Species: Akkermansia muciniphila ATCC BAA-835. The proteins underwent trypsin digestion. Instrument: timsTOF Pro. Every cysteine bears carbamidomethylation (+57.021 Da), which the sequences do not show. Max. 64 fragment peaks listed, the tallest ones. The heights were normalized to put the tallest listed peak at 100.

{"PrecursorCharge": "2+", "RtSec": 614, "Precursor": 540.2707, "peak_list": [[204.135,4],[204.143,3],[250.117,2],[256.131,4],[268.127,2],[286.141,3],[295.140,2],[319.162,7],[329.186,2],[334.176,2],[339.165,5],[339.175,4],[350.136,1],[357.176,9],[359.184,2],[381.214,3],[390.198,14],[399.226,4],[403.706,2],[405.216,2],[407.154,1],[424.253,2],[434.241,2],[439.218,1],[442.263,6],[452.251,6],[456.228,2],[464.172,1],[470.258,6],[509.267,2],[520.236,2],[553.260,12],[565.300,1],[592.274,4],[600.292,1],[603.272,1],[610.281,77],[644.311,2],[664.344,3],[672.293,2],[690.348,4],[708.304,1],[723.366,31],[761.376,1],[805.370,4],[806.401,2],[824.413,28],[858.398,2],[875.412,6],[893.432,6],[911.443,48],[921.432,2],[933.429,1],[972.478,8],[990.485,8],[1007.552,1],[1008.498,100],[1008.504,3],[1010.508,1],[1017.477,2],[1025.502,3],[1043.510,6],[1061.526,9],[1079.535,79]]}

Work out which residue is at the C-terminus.
Lysine, K.

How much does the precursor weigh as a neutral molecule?
Mass (neutral) 1078.527 Da, computed as (m/z − 1.00728) × 2.

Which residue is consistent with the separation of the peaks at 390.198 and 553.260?
Gap of 163.062 observed, consistent with residue mass 163.063 for tyrosine (Y).

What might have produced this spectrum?
- APSTIGYADGK, 0.99

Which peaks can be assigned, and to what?
ion	m/z
y2	204.14
b3	256.13
y5-18^2+	268.13
internal PST	286.14
y3	319.16
internal IGY	334.18
b4-18	339.17
internal YAD	350.14
b4	357.18
y4	390.20
internal PSTI	399.23
y8-18^2+	403.71
internal GYAD	407.15
a5	442.26
b5-18	452.25
y9^2+	456.23
b5	470.26
b6-18	509.27
y5	553.26
y6-18	592.27
y6	610.28
b7	690.35
y7	723.37
b8	761.38
y8-18	806.40
y8	824.41
b9-18	858.40
y9-18	893.43
y9	911.44
b10	933.43
y10-18	990.49
y10	1008.50
p	1079.54

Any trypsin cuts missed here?
None.

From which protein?
Superoxide dismutase (Amuc_1592, B2ULM5), residues 6 to 16.

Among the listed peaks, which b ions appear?
b3, b4, b5, b7, b8 and b10.